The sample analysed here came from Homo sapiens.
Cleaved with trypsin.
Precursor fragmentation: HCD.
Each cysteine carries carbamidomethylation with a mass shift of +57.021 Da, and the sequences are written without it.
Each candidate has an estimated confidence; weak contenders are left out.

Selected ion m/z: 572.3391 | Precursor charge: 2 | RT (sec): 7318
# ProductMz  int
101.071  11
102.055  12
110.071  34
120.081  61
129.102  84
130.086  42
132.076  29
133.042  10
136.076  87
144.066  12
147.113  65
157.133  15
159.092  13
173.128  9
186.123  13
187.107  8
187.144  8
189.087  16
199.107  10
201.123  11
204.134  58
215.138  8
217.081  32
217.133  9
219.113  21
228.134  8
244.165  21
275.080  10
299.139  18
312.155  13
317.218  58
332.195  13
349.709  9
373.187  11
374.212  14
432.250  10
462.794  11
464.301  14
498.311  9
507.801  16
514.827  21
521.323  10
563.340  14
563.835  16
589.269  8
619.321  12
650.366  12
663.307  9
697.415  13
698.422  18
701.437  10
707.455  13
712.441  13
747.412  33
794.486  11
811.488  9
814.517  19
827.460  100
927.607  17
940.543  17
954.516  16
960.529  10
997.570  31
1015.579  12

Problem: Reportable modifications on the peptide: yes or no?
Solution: Nope.

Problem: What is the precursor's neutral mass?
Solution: M = (m/z − 1.00728) × 2 = 1142.664 Da.

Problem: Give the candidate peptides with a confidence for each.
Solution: DTLLRIDLGK
ID confidence: very strong

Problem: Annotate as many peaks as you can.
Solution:
147.113 → y1
204.134 → y2
317.218 → y3
432.250 → y4
701.437 → y6
814.517 → y7
927.607 → y8
464.301 → y8(2+)
514.827 → y9(2+)
217.081 → b2
712.441 → b6
827.460 → b7
940.543 → b8
997.570 → b9
129.102 → y1-H2O
130.086 → y1-NH3
186.123 → y2-H2O
187.107 → y2-NH3
312.155 → b3-H2O
189.087 → a2
563.340 → precursor-H2O(2+)
563.835 → precursor-NH3(2+)
187.144 → TL-CO internal
215.138 → TL internal

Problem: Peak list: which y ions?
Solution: y1, y2, y3, y4, y6, y7, y8 and y9.

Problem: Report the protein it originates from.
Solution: Vacuolar protein sorting-associated protein 18 homolog (VPS18, Q9P253), residues 74 to 83.